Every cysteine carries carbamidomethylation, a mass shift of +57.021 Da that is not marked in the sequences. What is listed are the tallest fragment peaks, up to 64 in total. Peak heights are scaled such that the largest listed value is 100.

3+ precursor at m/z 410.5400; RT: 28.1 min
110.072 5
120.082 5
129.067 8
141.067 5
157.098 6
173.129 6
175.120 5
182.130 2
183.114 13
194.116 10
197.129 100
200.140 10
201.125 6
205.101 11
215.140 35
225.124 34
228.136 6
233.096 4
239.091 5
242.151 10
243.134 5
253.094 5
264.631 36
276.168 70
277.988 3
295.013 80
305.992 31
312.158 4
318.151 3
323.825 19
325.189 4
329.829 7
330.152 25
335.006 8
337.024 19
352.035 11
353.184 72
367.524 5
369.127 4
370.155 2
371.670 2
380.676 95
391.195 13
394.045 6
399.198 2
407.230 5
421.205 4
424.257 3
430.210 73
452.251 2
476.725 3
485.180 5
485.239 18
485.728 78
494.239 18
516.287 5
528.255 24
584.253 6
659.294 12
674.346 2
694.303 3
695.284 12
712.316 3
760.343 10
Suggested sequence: ELQVTMHDTR (prob. 0.99)
Mods: none
Formula: C50H84N16O18S
Precursor error: +9.1 ppm
Peaks accounted for:
ion	m/z
imm. H	110.072
internal-VT-CO	173.129
y1	175.120
internal-VT-H2O	183.114
internal-QV-CO	200.140
internal-VT	201.125
internal-TM-CO	205.101
a2	215.140
b2-H2O	225.124
internal-QV	228.136
internal-TM	233.096
internal-LQ	242.151
b2	243.134
internal-HD	253.094
y4++	264.631
y2	276.168
y8+++	329.829
y5++	330.152
b3-H2O	353.184
y9+++	367.524
internal-TMH	370.155
y6-H2O++	371.670
y6++	380.676
y3	391.195
y7-H2O++	421.205
y7++	430.210
b4-H2O	452.251
internal-TMHD	485.180
y8-H2O++	485.239
y8-NH3++	485.728
y8++	494.239
y4	528.255
y5	659.294
y6	760.343

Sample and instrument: Organism of origin: Homo sapiens. Fragmented using HCD.